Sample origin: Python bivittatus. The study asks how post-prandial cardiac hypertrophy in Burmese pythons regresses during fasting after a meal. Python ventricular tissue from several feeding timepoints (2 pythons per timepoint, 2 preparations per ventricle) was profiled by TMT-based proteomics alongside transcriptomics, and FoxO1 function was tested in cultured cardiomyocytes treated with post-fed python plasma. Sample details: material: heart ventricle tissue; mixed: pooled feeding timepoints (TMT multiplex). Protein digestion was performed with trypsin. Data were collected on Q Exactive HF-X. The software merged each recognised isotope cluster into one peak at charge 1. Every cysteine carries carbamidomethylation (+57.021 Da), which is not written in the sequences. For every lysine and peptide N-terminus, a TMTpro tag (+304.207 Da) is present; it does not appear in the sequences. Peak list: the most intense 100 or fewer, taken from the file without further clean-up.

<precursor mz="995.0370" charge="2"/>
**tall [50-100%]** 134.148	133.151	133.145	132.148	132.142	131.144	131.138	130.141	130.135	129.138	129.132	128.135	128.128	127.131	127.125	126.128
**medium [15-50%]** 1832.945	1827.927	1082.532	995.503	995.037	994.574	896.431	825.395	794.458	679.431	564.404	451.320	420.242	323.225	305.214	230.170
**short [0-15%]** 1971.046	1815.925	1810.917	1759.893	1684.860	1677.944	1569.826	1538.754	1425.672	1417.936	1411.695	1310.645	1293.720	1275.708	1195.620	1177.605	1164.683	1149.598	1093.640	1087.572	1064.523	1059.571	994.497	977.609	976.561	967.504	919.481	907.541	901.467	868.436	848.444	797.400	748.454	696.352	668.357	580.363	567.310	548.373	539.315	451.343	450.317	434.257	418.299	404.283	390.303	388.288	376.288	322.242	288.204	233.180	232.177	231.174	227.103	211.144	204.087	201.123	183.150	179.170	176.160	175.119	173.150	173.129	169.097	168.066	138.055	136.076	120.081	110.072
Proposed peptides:
#1 DFEEAVSLDDLK - high, 99%
Modified residues: only the fixed ones
Formula: C76[13C]14H143N15[15N]4O30
Calculated mass: 1988.0599 Da
Share of listed intensity explained: 86%
Protein match: ATP synthase F0 subunit 8 (R9UE01)
Position in protein: 35-46
Protein's organism: Python bivittatus
Order not shown by the fragments: V6-S7
Fragment assignments: 120.081 [imm. F]; 126.128 [reporter ion]; 127.125 [reporter ion]; 127.131 [reporter ion]; 128.128 [reporter ion]; 128.135 [reporter ion]; 129.132 [reporter ion]; 129.138 [reporter ion]; 130.135 [reporter ion]; 130.141 [reporter ion]; 131.138 [reporter ion]; 131.144 [reporter ion]; 132.142 [reporter ion]; 132.148 [reporter ion]; 133.145 [reporter ion]; 133.151 [reporter ion]; 134.148 [reporter ion]; 173.129 [int SL-CO]; 201.123 [int SL]; 305.214 [cleaved tag]; 420.242 [b1+]; 451.320 [y1+]; 539.315 [a2+]; 564.404 [y2+]; 567.310 [b2+]; 668.357 [a3+]; 679.431 [y3+]; 696.352 [b3+]; 794.458 [y4+]; 797.400 [a4+]; 825.395 [b4+]; 868.436 [a5+]; 896.431 [b5+]; 907.541 [y5+]; 976.561 [y6-H2O+]; 995.037 [parent++]; 1064.523 [b7-H2O+]; 1082.532 [b7+]; 1093.640 [y7+]; 1164.683 [y8+]; 1177.605 [b8-H2O+]; 1195.620 [b8+]; 1275.708 [y9-H2O+]; 1293.720 [y9+]; 1310.645 [b9+]; 1425.672 [b10+]; 1538.754 [b11+]; 1569.826 [y11+]